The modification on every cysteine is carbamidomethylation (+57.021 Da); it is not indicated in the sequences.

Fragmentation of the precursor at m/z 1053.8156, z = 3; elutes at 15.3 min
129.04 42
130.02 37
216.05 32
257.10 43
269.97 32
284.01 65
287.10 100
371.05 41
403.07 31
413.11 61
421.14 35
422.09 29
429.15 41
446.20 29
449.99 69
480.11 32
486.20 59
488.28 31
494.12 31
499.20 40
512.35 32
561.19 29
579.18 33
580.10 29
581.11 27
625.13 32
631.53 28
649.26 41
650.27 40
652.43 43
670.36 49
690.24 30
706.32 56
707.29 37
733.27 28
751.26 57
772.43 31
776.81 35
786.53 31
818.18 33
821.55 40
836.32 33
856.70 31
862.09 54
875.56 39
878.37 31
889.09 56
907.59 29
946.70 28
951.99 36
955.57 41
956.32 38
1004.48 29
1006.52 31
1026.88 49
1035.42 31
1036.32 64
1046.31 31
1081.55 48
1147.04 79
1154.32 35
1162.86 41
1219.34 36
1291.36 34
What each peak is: y1-H2O at 129.04 | y2 at 284.01 | b3 at 287.10 | y3 at 413.11 | b4 at 449.99 | y4 at 512.35 | b5-H2O at 561.19 | b5 at 579.18 | y5 at 625.13 | b6-NH3 or y20^3 at 690.24 | y17^2 at 856.70 | y20^2 at 1035.42 | y22^2 at 1162.86 | b10 at 1219.34 | y24^2 at 1291.36
First choice: SAQYEQQQQQQTASAANGAEDENGLVEHK
Probability: 99%
Other candidates: none
PTMs: none; Chemical formula: C128H199N41O53; Calculated mass: 3158.4137 Da; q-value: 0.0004; Protein: tRNA selenocysteine-associated protein 1 (Secp43, Q8SXG7); Measured neutral mass: 3158.425 Da; Stretches of unproven order: S1-Q3, Q11-T12, A13-G24, H28-K29

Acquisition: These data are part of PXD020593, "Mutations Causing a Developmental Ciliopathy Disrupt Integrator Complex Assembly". Species listed for the study: Drosophila melanogaster and Homo sapiens. Sample details: strain: S2. Enzyme: trypsin. Which instrument? Orbitrap Fusion. MS2 resolution: low (0.5 m/z tolerance).